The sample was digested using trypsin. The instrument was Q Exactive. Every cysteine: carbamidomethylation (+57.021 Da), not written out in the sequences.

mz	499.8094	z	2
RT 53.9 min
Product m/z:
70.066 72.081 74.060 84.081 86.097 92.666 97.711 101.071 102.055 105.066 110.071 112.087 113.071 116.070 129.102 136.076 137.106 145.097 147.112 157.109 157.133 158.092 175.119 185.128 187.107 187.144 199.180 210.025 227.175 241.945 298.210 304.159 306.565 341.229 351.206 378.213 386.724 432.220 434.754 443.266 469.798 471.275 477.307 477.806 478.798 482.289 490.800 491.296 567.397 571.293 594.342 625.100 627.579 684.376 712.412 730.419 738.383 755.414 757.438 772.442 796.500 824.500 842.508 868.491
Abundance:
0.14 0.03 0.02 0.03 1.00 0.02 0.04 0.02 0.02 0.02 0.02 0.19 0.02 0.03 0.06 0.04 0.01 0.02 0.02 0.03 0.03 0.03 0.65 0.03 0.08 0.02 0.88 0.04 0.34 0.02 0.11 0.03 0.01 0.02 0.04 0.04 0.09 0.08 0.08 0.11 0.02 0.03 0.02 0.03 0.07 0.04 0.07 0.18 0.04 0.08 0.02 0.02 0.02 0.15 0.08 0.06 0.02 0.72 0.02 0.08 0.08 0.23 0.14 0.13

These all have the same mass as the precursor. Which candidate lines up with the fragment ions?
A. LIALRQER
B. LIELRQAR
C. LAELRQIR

Which one? A, LIALRQER.

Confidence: 95%
Assigned peaks: 86.097 is Imm-L/I, 101.071 is Imm-Q, 102.055 is Imm-E, 112.087 is Imm-R-NH3, 157.109 is y1-H2O, 157.133 is IA-CO internal, 158.092 is y1-NH3, 175.119 is y1, 185.128 is IA internal, 199.180 is a2, 227.175 is b2, 298.210 is b3, 304.159 is y2, 341.229 is ALR internal, 351.206 is y5 2+, 378.213 is y6-NH3 2+, 386.724 is y6 2+, 432.220 is y3, 434.754 is y7-NH3 2+, 443.266 is y7 2+, 490.800 is precursor-H2O 2+, 491.296 is precursor-NH3 2+, 567.397 is b5, 571.293 is y4-NH3, 684.376 is y5-NH3, 755.414 is y6-NH3, 772.442 is y6, 796.500 is a7, 824.500 is b7, 868.491 is y7-NH3